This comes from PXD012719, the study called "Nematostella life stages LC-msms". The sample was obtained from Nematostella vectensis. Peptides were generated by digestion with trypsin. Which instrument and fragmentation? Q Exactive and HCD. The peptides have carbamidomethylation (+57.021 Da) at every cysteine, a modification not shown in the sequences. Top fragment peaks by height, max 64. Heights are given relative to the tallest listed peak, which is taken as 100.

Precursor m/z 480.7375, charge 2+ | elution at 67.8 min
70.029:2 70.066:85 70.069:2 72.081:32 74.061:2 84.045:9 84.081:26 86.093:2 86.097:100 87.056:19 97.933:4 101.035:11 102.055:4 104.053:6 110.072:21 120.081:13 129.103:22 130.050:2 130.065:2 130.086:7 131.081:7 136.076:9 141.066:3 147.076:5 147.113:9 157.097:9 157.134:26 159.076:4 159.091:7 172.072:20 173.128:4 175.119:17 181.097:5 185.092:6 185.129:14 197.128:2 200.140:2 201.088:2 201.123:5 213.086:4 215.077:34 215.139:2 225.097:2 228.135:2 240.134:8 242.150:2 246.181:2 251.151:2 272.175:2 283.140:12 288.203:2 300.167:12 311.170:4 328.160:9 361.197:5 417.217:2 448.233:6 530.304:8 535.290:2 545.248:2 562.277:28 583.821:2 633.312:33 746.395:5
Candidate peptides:
#1 (carb)-GNLANCIR, probability 0.85
#2 another sequence or form, probability 0.15
Modified residues: carbamylation on the N-terminus
Calculated monoisotopic mass: 959.4607 Da
Precursor mass error: -0.3 ppm
Backbone bonds with an ion: 7 of 7
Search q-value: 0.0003
Measured neutral mass: 959.460 Da
Peak identities: 86.097 (imm. L/I), 215.077 (b(2)), 633.312 (y(5)), 562.277 (y(4)), 87.056 (imm. N), 175.119 (y(1)), 300.167 (a(3)), 101.035 (b(1)), 328.160 (b(3)), 448.233 (y(3)), 746.395 (y(6)), 288.203 (y(2)), 545.248 (y(4)-NH3)